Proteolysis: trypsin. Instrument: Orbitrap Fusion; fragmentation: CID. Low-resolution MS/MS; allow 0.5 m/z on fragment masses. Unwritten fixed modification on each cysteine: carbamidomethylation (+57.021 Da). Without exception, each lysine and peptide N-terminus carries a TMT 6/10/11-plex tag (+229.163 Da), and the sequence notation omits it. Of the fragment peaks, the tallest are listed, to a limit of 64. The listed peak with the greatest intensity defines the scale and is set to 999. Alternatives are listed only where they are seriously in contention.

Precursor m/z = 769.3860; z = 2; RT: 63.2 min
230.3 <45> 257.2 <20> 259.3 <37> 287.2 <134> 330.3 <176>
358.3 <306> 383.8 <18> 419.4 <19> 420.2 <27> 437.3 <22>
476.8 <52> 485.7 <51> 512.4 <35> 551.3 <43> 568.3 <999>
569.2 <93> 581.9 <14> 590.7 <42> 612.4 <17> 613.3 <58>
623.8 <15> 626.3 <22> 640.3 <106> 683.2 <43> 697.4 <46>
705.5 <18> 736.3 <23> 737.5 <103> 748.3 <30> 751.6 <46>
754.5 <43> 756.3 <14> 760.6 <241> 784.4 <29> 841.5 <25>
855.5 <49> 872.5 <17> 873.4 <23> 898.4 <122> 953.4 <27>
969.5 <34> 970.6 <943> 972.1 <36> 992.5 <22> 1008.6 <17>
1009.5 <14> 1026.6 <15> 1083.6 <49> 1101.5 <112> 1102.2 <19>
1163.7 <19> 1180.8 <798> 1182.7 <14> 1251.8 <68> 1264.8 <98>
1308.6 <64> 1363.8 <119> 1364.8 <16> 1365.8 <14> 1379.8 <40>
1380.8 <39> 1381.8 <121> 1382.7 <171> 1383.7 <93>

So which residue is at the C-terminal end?
Arginine, symbol R.

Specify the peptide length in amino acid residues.
It has 13 residues.

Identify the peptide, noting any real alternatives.
- GAPGQGSADMYVR | almost certain, 99%

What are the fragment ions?
259.3 is a1; 287.2 is b1; 330.3 is a2; 358.3 is b2; 420.2 is y3-NH3; 512.4 is b4; 551.3 is y4-NH3; 568.3 is y4; 569.2 is y4 iso1; 626.3 is y12^2; 640.3 is b5; 683.2 is y5; 697.4 is b6; 736.3 is y6-H2O; 737.5 is y6-NH3; 754.5 is y6; 760.6 is p-H2O^2; 784.4 is b7; 841.5 is y7; 855.5 is b8; 898.4 is y8; 953.4 is b9-NH3; 970.6 is b9; 1101.5 is b10; 1180.8 is y11; 1251.8 is y12; 1264.8 is b11; 1363.8 is b12; 1364.8 is b12 iso1

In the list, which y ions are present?
y4, y5, y6, y7, y8, y11 and y12.

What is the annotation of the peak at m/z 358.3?
m/z 358.3 is labelled b2, which refers to the first 2 residues (GA), charge 1+.

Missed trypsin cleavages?
No missed sites.

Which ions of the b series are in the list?
b1, b2, b4, b5, b6, b7, b8, b9, b10, b11 and b12.